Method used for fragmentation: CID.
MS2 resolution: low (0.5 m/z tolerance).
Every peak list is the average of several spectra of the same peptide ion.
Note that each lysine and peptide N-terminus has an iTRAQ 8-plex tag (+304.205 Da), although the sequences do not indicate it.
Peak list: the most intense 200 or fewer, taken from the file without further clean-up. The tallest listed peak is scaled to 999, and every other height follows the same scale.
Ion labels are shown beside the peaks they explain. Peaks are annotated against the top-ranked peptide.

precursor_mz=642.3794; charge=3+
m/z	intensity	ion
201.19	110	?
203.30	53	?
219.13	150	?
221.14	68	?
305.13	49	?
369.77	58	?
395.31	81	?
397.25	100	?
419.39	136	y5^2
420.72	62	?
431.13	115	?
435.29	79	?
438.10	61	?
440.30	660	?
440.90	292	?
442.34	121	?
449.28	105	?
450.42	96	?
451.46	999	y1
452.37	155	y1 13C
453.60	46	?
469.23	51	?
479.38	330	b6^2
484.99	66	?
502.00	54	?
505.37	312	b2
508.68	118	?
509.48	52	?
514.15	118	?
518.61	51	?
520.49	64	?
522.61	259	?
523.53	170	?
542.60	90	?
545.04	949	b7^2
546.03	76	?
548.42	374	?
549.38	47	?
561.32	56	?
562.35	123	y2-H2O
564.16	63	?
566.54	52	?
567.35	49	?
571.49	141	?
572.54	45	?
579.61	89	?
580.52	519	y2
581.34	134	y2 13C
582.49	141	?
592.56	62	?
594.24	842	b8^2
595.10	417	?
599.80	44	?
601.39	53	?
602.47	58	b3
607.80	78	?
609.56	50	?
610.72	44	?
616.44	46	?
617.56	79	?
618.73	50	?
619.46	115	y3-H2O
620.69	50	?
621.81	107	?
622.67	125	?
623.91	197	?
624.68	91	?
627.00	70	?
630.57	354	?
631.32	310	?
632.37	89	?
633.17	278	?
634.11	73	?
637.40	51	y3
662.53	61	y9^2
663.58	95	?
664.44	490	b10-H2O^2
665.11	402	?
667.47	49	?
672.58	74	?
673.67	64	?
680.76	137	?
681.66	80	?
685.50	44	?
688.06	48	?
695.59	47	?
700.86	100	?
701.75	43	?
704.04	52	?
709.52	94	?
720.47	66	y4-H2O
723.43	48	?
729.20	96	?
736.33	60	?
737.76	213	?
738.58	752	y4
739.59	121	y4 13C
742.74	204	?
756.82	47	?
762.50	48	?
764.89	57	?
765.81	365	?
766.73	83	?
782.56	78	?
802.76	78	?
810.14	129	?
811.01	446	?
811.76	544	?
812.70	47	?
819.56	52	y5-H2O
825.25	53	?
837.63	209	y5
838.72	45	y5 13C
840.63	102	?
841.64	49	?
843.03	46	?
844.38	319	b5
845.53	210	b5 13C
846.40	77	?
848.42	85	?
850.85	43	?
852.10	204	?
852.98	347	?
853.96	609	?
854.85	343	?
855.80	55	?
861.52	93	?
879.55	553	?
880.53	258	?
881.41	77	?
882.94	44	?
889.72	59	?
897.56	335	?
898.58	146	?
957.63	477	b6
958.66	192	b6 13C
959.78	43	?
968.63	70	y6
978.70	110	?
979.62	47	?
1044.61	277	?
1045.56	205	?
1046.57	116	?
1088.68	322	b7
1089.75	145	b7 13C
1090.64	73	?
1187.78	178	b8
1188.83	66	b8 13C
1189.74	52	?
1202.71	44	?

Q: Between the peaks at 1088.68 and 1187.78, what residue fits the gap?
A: For a gap of 99.10, the match is valine (V), with residue mass 99.07.

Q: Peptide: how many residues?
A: Length: 12 residues.

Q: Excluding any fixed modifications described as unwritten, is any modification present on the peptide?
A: No modification to report.

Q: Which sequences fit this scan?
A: TVPLEIMVTGEK (0.98)

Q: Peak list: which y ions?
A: y1, y2, y3, y4, y5, y6 and y9.